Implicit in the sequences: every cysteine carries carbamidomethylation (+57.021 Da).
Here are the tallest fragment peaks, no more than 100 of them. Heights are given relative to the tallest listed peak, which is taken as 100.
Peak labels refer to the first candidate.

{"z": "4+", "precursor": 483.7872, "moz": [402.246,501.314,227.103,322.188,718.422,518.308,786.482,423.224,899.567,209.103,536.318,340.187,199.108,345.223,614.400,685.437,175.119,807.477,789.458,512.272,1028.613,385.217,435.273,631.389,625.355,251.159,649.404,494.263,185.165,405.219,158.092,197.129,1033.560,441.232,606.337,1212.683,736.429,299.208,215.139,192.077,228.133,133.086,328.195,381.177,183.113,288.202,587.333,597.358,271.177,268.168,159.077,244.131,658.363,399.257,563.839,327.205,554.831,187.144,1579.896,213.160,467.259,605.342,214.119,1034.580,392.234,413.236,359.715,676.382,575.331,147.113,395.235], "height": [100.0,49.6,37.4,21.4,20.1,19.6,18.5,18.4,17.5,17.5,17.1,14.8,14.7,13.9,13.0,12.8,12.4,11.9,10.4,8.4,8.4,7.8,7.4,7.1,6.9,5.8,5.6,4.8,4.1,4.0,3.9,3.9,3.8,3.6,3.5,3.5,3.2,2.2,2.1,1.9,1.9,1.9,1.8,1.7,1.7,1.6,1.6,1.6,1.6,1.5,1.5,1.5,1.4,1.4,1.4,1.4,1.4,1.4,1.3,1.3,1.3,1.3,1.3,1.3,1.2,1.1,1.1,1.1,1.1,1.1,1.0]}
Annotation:
158.092  y1-NH3
159.077  int SA
175.119  y1
185.165  int LV-CO
187.144  int LT-CO
197.129  int LT-H2O
199.108  int PE-CO
209.103  b2
213.160  int LV
214.119  int VGG
215.139  int LT
227.103  int PE
228.133  int GGL
251.159  y5++
271.177  y2-NH3
288.202  y2
322.188  b3
327.205  int LVGG
328.195  y3-NH3
340.187  int PEL
345.223  y3
359.715  b7-H2O++
385.217  y4-NH3
395.235  b8-H2O++
399.257  int LTAL
402.246  y4
435.273  b4
441.232  int PELT
501.314  y5
512.272  int PELTA
518.308  b5-H2O
536.318  b5
614.400  y6
625.355  int PELTAL
631.389  b6-H2O
649.404  b6
685.437  y7
718.422  b7-H2O
736.429  b7
786.482  y8
789.458  b8-H2O
807.477  b8
899.567  y9
1028.613  y10
1033.560  b10
Rank 1: AHLLTLSAPELTALVGGLR 0.99
Mods: none; Elemental formula: C87H150N24O25; Monoisotopic mass: 1931.1204 Da; Precursor mass error: -0.4 ppm; Bond coverage: 17 of 18; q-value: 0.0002; Protein: Catalase-peroxidase (katG, A0A2J8CR15); Protein positions: 624-642; Species: Verticillium dahliae; Precursor neutral mass: 1931.120 Da

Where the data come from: Sample species: Verticillium dahliae JR2. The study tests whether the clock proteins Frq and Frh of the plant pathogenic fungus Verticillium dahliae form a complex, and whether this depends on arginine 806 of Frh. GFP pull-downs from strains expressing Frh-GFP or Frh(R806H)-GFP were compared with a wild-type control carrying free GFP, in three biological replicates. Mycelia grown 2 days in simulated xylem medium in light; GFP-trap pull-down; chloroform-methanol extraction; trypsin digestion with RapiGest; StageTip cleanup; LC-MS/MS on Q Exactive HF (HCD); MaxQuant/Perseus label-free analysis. Recorded for this sample: strain: JR2; material: mycelium; medium: simulated xylem medium; time: 2 days; extract: GFP pull-down eluate. The enzyme used for digestion was trypsin. What were the spectra measured on? Q Exactive HF. The software merged each recognised isotope cluster into one peak at charge 1.